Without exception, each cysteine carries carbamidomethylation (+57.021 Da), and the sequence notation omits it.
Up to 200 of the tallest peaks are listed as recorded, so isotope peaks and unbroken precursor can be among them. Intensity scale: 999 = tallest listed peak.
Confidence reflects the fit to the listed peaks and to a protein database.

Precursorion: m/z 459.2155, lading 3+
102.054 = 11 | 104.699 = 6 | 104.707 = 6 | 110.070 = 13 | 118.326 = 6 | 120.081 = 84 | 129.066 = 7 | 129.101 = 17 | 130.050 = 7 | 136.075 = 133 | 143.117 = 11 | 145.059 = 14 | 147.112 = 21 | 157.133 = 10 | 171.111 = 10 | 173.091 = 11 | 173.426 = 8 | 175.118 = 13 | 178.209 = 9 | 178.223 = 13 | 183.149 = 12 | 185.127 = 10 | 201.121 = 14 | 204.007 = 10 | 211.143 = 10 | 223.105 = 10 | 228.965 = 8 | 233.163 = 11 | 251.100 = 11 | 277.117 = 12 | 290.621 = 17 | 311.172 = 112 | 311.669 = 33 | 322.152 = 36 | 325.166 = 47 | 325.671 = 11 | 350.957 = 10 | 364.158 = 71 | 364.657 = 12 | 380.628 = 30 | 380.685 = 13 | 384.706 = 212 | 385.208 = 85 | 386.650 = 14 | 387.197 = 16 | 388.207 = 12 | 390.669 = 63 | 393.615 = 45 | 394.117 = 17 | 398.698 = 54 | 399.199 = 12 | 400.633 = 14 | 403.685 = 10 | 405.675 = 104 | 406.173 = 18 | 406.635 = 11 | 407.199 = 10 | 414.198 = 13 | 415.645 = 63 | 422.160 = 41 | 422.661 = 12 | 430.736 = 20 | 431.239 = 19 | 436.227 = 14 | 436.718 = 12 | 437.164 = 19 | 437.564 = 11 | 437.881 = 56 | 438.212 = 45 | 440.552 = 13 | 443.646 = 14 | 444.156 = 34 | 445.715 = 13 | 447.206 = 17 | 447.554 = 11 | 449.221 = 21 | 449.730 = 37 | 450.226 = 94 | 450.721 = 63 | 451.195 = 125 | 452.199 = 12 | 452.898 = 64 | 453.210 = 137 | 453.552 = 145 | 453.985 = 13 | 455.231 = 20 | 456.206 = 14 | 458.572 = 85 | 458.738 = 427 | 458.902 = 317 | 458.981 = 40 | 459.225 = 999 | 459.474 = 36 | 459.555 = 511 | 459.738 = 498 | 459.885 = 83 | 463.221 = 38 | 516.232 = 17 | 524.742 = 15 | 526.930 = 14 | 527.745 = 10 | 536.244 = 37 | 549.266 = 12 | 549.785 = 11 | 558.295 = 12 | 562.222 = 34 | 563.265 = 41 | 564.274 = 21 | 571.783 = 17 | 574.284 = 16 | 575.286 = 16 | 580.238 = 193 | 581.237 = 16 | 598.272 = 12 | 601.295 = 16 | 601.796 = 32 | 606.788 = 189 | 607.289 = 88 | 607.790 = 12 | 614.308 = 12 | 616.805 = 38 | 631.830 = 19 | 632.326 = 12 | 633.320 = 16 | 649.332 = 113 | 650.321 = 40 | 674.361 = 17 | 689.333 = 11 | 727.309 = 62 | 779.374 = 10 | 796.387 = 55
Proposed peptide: YSRELFEEM[Oxidation]R
Match confidence: confident
Elemental formula: C59H90N16O20S
Bond coverage: 9 of 9
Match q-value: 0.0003
Measured neutral mass: 1374.625 Da
Cleavage: one end was not made by the enzyme
Peak annotations:
102.054	immonium E
120.081	immonium F
136.075	immonium Y
175.118	y1
223.105	a2
251.100	b2
277.117	int. FE
290.621	y4^2+
322.152	y2
325.166	b5^2+
325.671	b5^2+ isotope
364.158	y5^2+
364.657	y5^2+ isotope
387.197	y3-CH4SO
398.698	b6^2+
399.199	b6^2+ isotope
407.199	b3
437.881	prec-CH4SO^3+
438.212	prec-CH4SO^3+ isotope
451.195	y3
452.199	y3 isotope
453.210	prec-H2O^3+
453.552	prec-H2O^3+ isotope
463.221	b7^2+
516.232	y4-CH4SO
527.745	b8^2+
536.244	b4
562.222	y4-H2O
563.265	y8^2+
580.238	y4
581.237	y4 isotope
598.272	y9-NH3^2+
606.788	y9^2+
607.289	y9^2+ isotope
607.790	y9^2+ 2nd isotope
649.332	b5
727.309	y5
779.374	b6-NH3
796.387	b6

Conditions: Recorded for this sample: run type: standard; material: synthetic tryptic peptide pool. Acquired on Orbitrap Fusion ETD with HCD. Origin: chemical peptide synthesis.